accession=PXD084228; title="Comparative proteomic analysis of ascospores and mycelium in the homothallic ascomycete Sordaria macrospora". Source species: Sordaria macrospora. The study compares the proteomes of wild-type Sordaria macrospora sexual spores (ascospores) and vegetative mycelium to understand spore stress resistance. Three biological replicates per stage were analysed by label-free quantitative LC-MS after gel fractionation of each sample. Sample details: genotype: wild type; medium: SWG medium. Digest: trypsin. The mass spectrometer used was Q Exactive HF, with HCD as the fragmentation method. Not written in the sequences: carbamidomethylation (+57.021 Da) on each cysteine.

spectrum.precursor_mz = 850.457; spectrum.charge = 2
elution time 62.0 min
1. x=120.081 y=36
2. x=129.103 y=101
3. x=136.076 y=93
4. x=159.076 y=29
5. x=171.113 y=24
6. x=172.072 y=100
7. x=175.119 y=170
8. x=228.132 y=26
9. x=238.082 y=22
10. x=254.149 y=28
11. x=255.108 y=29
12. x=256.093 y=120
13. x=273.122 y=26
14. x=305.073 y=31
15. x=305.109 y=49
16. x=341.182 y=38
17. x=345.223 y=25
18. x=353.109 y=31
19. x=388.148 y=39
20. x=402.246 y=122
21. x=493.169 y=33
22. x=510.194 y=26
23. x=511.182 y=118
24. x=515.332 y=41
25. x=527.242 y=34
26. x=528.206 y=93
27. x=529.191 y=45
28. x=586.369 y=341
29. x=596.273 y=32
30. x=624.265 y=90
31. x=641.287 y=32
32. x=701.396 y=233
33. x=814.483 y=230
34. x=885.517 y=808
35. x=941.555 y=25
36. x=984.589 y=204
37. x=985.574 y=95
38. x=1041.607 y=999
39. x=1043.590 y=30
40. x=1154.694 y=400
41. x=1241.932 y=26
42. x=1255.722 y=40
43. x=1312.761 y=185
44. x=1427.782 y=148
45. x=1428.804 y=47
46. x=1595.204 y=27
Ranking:
* NGTDGTLGVAIDAIGAVR [99%]
Monoisotopic mass: 1698.8901 Da
Share of listed intensity explained: 81%
Backbone bonds with an ion: 14 of 17
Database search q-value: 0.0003
Protein match: Phospho-2-dehydro-3-deoxyheptonate aldolase (SMACR_08477, A0A8S8ZI64)
Protein positions: 202-219
Observed mass: 1698.899 Da
Labelled peaks: 175.119: y1, 345.223: y3, 402.246: y4, 515.332: y5, 586.369: y6, 701.396: y7, 814.483: y8, 885.517: y9, 984.589: y10, 1041.607: y11, 1154.694: y12, 1312.761: y14, 1427.782: y15, 172.072: b2, 273.122: b3, 388.148: b4, 255.108: b3-H2O, 256.093: b3-NH3, 528.206: b6-H2O, 529.191: b6-NH3, 641.287: b7-H2O, 159.076: int GT, 171.113: int LG